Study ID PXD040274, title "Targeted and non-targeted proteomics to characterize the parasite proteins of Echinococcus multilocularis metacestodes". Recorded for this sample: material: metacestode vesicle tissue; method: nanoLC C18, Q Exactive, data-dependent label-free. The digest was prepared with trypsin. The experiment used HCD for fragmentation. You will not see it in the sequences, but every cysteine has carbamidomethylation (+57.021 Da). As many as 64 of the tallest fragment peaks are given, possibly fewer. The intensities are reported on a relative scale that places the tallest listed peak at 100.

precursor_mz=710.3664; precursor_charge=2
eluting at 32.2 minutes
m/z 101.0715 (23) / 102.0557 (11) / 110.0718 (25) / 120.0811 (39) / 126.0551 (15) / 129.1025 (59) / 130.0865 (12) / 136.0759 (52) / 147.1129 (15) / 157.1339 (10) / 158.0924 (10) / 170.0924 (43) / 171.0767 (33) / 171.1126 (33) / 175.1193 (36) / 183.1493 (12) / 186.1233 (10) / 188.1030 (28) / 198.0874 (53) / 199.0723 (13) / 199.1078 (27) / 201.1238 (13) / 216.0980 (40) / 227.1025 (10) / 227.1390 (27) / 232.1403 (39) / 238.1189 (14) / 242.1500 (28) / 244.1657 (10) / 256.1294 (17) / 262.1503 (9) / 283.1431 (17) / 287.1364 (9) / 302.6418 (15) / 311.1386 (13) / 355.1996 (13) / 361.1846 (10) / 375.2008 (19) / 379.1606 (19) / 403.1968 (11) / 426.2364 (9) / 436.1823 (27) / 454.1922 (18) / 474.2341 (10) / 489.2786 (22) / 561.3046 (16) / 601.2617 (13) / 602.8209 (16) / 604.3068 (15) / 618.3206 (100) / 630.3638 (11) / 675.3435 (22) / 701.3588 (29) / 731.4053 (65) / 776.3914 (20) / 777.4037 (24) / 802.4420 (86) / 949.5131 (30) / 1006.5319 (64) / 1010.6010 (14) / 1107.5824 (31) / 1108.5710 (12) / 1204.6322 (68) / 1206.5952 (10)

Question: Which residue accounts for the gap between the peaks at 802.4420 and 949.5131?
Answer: The residue matching the gap of 147.0711 is phenylalanine (F), residue mass 147.0684.

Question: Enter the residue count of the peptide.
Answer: 14 residues.

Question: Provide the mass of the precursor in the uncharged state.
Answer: That works out to 1418.718 Da: (m/z − 1.00728) × 2.

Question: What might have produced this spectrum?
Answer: QSPTGFALGSIEGR, probability 0.99

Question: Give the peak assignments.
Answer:
175.1193,y1
232.1403,y2
361.1846,y3
561.3046,y5
618.3206,y6
731.4053,y7
802.4420,y8
949.5131,y9
1006.5319,y10
1107.5824,y11
1204.6322,y12
602.8209,y12²⁺
216.0980,b2
158.0924,y1-NH3
198.0874,b2-H2O
199.0723,b2-NH3
454.1922,b5-NH3
601.2617,b6-NH3
101.0715,a1
188.1030,a2
701.3588,p-H2O²⁺
171.1126,internal LG
199.1078,internal PT
201.1238,internal SI
238.1189,internal PTG-H2O
242.1500,internal ALG
256.1294,internal PTG
403.1968,internal PTGF
474.2341,internal PTGFA
102.0557,imm E
120.0811,imm F

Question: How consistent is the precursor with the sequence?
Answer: Since the calculated m/z is 710.3650, the error works out to +2.0 ppm.

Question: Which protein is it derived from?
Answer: mRNA export protein rae1 (EmuJ_000796200, A0A068Y6G8), residues 223 to 236.